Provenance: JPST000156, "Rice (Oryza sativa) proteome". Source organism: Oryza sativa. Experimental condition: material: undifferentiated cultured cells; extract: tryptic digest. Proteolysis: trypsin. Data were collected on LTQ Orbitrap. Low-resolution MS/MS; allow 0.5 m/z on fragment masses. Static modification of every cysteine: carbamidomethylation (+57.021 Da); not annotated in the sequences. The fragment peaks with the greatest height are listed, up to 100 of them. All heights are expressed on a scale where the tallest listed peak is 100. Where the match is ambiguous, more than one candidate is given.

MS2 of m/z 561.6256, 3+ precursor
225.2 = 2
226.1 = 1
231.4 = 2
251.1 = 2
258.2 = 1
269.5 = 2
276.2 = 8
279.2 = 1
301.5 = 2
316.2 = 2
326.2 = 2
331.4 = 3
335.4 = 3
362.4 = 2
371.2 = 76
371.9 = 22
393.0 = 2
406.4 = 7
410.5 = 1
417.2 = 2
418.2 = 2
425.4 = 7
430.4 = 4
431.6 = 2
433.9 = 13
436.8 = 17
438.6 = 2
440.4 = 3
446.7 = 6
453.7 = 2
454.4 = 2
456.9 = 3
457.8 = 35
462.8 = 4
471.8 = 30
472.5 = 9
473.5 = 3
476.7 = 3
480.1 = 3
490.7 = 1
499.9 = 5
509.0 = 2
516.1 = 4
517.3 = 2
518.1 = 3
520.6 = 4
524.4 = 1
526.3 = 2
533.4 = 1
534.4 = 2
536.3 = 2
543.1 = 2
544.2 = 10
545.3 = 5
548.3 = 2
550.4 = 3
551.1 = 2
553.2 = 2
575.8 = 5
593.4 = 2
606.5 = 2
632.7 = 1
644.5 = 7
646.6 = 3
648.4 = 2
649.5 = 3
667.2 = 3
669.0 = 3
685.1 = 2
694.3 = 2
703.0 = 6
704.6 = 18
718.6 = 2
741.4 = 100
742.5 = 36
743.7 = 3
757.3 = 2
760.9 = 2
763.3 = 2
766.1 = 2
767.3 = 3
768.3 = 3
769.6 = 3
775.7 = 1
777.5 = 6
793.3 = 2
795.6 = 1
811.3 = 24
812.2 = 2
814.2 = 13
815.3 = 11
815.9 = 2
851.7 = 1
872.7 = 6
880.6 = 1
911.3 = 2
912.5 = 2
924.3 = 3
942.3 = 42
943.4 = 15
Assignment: FKWGYEMPVDVLAK
Assignment confidence: 0.99
PTMs: none | Theoretical neutral mass: 1681.8538 Da | Observed mass: 1681.855 Da | Stretches of unproven order: F1-K2, W3-E6, V9-D10, V11-K14
Fragment matches: [(741.4, "y7"), (371.2, "y7^2"), (942.3, "b7"), (742.5, "y7 M+1"), (471.8, "b7^2"), (811.3, "b6"), (704.6, "y12^2"), (436.8, "y8^2"), (943.4, "b7 M+1"), (276.2, "b2"), (644.5, "y6"), (430.4, "y4"), (431.6, "y4 M+1"), (812.2, "b6 M+1")]